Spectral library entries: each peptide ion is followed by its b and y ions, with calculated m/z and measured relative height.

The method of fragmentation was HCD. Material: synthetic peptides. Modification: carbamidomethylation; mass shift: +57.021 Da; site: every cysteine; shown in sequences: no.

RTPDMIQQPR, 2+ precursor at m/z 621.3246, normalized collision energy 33
175.119,29 (y1);258.156,13 (b2);272.172,17 (y2);357.684,4 (b6^2+);400.230,4 (y3);470.236,85 (b4);492.750,8 (y8^2+);528.289,10 (y4);543.274,4 (y9^2+);601.276,18 (b5)
641.373,5 (y5);714.360,21 (b6);772.413,100 (y6);842.419,22 (b7);887.440,10 (y7);970.477,31 (b8);984.493,51 (y8);1067.530,8 (b9);1085.541,35 (y9)

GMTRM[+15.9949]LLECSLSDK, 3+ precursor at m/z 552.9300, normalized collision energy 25
147.113,11 (y1);189.069,7 (b2);262.140,5 (y2);297.130,4 (b5^2+);349.172,22 (y3);353.672,29 (b6^2+);355.163,16 (y6^2+);410.214,22 (b7^2+);419.684,5 (y7^2+);446.218,4 (b4)
462.256,13 (y4);474.736,16 (b8^2+);476.226,5 (y8^2+);549.288,40 (y5);554.751,4 (b9^2+);593.253,9 (b5);598.267,2 (b10^2+);684.336,5 (y11^2+);706.337,53 (b6);709.319,75 (y6)
734.860,60 (y12^2+);819.422,25 (b7);838.361,100 (y7);948.464,15 (b8);951.445,16 (y8)

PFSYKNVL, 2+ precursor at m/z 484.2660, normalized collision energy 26
132.102,28 (y1);231.170,14 (y2);245.128,55 (b2);312.163,2 (b5^2+);332.160,14 (b3);362.205,2 (y6^2+);369.184,9 (b6^2+);418.719,52 (b7^2+);473.308,14 (y4);495.224,7 (b4)
623.319,22 (b5);636.372,11 (y5);723.404,100 (y6);737.362,16 (b6);836.430,25 (b7);870.472,59 (y7)

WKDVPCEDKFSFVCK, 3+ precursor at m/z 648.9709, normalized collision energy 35
147.113,29 (y1);307.143,80 (y2);315.182,4 (b2);406.212,15 (y3);430.208,11 (b3);553.280,10 (y4);640.312,25 (y5);660.292,16 (y10^2+);708.818,100 (y11^2+);758.352,4 (y12^2+)
787.381,35 (y6);815.866,5 (y13^2+);879.913,13 (y14^2+);915.476,11 (y7);1030.503,15 (y8);1159.545,21 (y9);1319.576,11 (y10);1416.629,25 (y11)

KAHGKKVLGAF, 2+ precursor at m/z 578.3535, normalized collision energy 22
166.086,7 (y1);200.139,7 (b2);237.123,6 (y2);294.145,6 (y3);337.198,9 (b3);407.229,8 (y4);431.785,17 (b8^2+);460.295,12 (b9^2+);478.787,80 (y9^2+);495.814,100 (b10^2+)
514.306,58 (y10^2+);749.478,8 (b7);819.509,14 (y8);862.562,9 (b8);956.568,7 (y9);1027.605,5 (y10)

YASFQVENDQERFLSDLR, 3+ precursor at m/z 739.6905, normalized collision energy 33
175.119,8 (y1);235.108,33 (b2);288.203,100 (y2);322.140,13 (b3);490.262,3 (y4);582.312,14 (y9^2+);639.826,3 (y10^2+);696.847,13 (y11^2+);750.414,2 (y6);761.368,27 (y12^2+)
810.902,45 (y13^2+);874.932,34 (y14^2+);948.466,19 (y15^2+);991.982,44 (y16^2+);1027.500,12 (y17^2+)

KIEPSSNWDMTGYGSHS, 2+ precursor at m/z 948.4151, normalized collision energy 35
242.186,16 (b2);243.109,100 (y2);330.141,26 (y3);371.229,58 (b3);387.162,56 (y4);550.226,26 (y5);607.247,60 (y6);708.295,45 (y7);756.389,4 (b7);763.304,10 (y14^2+)
839.335,38 (y8);942.468,5 (b8);954.362,36 (y9);1057.495,12 (b9);1140.442,15 (y10);1188.535,4 (b10);1254.484,8 (y11);1428.548,4 (y13);1525.601,7 (y14)

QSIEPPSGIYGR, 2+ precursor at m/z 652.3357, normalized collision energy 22
216.098,5 (b2);232.140,1 (y2);329.182,6 (b3);395.204,3 (y3);423.727,39 (y8^2+);458.225,19 (b4);488.248,2 (y9^2+);565.309,1 (y5);652.330,100 (b6);749.394,4 (y7)
846.447,49 (y8);975.489,11 (y9);1088.573,4 (y10)